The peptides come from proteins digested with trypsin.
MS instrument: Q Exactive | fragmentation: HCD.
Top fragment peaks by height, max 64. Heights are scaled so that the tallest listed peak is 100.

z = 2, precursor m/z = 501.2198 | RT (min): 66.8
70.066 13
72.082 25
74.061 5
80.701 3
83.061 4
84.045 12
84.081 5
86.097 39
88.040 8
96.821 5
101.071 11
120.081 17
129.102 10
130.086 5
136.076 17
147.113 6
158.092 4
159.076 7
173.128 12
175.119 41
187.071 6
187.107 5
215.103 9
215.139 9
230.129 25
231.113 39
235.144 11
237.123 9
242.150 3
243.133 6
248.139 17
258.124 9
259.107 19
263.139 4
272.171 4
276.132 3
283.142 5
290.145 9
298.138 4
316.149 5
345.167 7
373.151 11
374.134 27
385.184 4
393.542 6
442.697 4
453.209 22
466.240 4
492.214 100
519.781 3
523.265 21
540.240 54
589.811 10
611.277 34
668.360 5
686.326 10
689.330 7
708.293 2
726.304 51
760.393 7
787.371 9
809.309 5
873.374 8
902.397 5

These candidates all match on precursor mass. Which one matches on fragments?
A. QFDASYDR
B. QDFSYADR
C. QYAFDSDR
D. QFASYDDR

The answer is QFDASYDR, option A. For the b and y ions, the match counts are 8 for A, 4 for B, 4 for C and 5 for D.

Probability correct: 99%
Matched peaks: precursor-H2O(2+) at 492.214, y4 at 540.240, y6 at 726.304, y1 at 175.119, y5 at 611.277, b3-NH3 at 374.134, y3 at 453.209, b2-NH3 at 259.107, Y immonium at 136.076, a2 at 248.139, F immonium at 120.081, Q-NH3 immonium at 84.045, a1 at 101.071, b3-H2O at 373.151, y2 at 290.145, b2-H2O at 258.124, D immonium at 88.040, y7 at 873.374, int AS at 159.076, int DA at 187.071, b7-H2O at 809.309, y1-NH3 at 158.092, b2 at 276.132, y6-H2O at 708.293